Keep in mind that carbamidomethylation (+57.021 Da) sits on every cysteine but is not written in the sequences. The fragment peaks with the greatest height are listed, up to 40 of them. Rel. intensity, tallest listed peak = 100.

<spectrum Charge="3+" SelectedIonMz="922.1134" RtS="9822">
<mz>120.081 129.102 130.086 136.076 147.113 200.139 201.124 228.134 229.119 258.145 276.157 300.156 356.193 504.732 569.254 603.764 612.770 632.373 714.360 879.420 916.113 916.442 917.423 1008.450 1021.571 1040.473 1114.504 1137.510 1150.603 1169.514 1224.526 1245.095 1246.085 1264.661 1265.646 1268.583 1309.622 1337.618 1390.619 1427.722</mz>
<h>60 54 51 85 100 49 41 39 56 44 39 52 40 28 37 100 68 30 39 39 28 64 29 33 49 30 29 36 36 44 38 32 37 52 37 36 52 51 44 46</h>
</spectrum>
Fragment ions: 147.113 -> y1 | 276.157 -> y2 | 632.373 -> y5 | 1021.571 -> y8 | 1150.603 -> y9 | 1264.661 -> y10 | 1427.722 -> y11 | 714.360 -> y11 2+ | 879.420 -> b8 | 1008.450 -> b9 | 504.732 -> b9 2+ | 1137.510 -> b10 | 569.254 -> b10 2+ | 1224.526 -> b11 | 612.770 -> b11 2+ | 1337.618 -> b12 | 1245.095 -> b21 2+ | 1309.622 -> b22 2+ | 129.102 -> y1-H2O | 130.086 -> y1-NH3 | 258.145 -> y2-H2O | 603.764 -> b11-H2O 2+ | 916.113 -> parent-H2O 3+ | 916.442 -> parent-NH3 3+ | 201.124 -> int(SI) | 229.119 -> int(VE) | 120.081 -> imm. F | 136.076 -> imm. Y
Proposed sequence: CAGSRTFVEESIYNEFLERTVEK
Reliability: secure
PTMs: only the fixed ones
Formula: C120H186N32O41S
Error: +0.4 ppm
Backbone bonds with an ion: 11 of 22

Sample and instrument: Sample origin: Homo sapiens. Sample details: method: Q Exactive, LC-MS/MS. Fragmented by HCD.